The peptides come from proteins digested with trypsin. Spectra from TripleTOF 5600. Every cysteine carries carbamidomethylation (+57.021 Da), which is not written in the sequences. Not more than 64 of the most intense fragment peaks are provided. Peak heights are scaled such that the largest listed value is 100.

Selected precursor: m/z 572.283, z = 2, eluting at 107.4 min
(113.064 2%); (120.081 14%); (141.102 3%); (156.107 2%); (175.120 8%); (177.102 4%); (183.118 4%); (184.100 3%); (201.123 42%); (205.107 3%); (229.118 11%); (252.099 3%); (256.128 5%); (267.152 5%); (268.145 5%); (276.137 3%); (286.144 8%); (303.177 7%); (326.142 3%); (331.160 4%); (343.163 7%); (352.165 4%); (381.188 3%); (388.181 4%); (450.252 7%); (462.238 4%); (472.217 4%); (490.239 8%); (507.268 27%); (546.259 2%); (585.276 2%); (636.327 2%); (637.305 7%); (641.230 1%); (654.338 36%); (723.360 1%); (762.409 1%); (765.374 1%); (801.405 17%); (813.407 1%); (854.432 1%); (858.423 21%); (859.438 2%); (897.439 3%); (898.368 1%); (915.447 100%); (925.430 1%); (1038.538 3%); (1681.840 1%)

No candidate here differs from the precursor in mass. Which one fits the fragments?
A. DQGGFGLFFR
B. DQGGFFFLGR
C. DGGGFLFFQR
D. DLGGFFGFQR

Choose D, DLGGFFGFQR. Matched b and y ions per candidate: 1 for A, 1 for B, 3 for C and 13 for D.

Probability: 0.99
Ion assignments:
120.081 → Imm-F
175.120 → y1
201.123 → a2
229.118 → b2
276.137 → int(FQ)
286.144 → b3
303.177 → y2
343.163 → b4
352.165 → int(GFF)
450.252 → y3
462.238 → a5
472.217 → b5-H2O
490.239 → b5
507.268 → y4
637.305 → b6
654.338 → y5
801.405 → y6
858.423 → y7
915.447 → y8